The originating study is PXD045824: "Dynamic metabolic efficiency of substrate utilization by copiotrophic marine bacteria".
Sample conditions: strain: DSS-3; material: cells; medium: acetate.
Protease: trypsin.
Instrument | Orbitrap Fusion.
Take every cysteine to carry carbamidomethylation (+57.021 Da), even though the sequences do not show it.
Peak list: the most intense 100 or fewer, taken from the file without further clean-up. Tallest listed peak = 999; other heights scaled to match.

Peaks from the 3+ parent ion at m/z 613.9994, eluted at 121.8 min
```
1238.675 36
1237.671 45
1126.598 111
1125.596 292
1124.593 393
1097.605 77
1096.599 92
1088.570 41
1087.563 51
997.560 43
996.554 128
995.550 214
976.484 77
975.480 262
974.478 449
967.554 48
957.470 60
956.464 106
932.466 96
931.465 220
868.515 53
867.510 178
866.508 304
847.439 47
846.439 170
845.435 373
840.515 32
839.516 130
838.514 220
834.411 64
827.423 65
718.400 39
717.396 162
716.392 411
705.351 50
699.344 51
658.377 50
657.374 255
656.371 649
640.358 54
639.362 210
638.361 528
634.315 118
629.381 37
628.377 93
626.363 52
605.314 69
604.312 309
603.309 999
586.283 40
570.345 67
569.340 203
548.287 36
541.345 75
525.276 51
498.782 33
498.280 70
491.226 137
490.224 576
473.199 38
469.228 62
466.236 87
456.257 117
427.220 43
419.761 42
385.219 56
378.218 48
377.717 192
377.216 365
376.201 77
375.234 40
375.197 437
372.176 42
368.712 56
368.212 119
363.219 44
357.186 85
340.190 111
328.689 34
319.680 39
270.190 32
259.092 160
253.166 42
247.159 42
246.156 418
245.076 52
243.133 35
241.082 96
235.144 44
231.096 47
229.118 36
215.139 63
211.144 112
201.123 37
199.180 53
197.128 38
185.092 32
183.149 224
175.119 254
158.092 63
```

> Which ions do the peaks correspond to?
603.309 [y(5)], 656.371 [b(6)], 490.224 [y(4)], 638.361 [b(6)-H2O], 974.478 [y(8)], 375.197 [y(3)], 246.156 [y(2)], 716.392 [y(6)], 1124.593 [b(10)], 845.435 [y(7)], 377.216 [b(7) 2+], 604.312 [y(5) iso1], 866.508 [b(8)], 1125.596 [b(10) iso1], 975.480 [y(8) iso1], 657.374 [b(6) iso1], 175.119 [y(1)], 183.149 [internal PI-CO], 838.514 [a(8)], 995.550 [b(9)], 639.362 [b(6)-H2O iso1], 569.340 [b(5)], 377.717 [b(7) 2+ iso1], 867.510 [b(8) iso1], 846.439 [y(7) iso1], 717.396 [y(6) iso1], 259.092 [internal EE], 491.226 [y(4) iso1], 839.516 [a(8) iso1], 996.554 [b(9) iso1], 368.212 [b(7)-H2O 2+], 456.257 [b(4)], 211.144 [internal PI], 1126.598 [b(10) iso2], 956.464 [y(8)-H2O], 241.082 [internal EE-H2O], 628.377 [a(6)], 1096.599 [a(10)], 357.186 [y(3)-H2O], 1097.605 [a(10) iso1], 376.201 [y(3) iso1], 976.484 [y(8) iso2], 541.345 [a(5)], 498.280 [b(9) 2+], 605.314 [y(5) iso2], 570.345 [b(5) iso1], 827.423 [y(7)-H2O], 215.139 [internal IE-CO], 158.092 [y(1)-NH3], 469.228 [internal PIEE], 957.470 [y(8)-H2O iso1], 368.712 [b(7)-H2O 2+ iso1], 385.219 [b(3)], 868.515 [b(8) iso2], 245.076 [internal DE], 1087.563 [y(9)], 658.377 [b(6) iso2], 378.218 [b(7) 2+ iso2], 967.554 [a(9)], 847.439 [y(7) iso2], 231.096 [internal EE-CO], 1237.671 [b(11)], 997.560 [b(9) iso2], 427.220 [internal SPIE], 247.159 [y(2) iso1], 372.176 [internal IEE], 253.166 [b(2)-NH3], 1088.570 [y(9) iso1], 586.283 [y(5)-NH3], 319.680 [b(6)-H2O 2+], 718.400 [y(6) iso2], 473.199 [y(4)-NH3], 201.123 [internal IS], 629.381 [a(6) iso1], 1238.675 [b(11) iso1], 229.118 [internal ID], 243.133 [internal IE], 328.689 [b(6) 2+], 498.782 [b(9) 2+ iso1], 185.092 [internal SP], 270.190 [b(2)], 840.515 [a(8) iso2]

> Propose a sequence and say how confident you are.
LRDAISPIEEIIDEAR
Confidence: 99%
Also possible: none in contention

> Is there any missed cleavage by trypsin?
Number missed: 1, directly after R2.

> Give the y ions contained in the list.
y1, y2, y3, y4, y5, y6, y7, y8 and y9.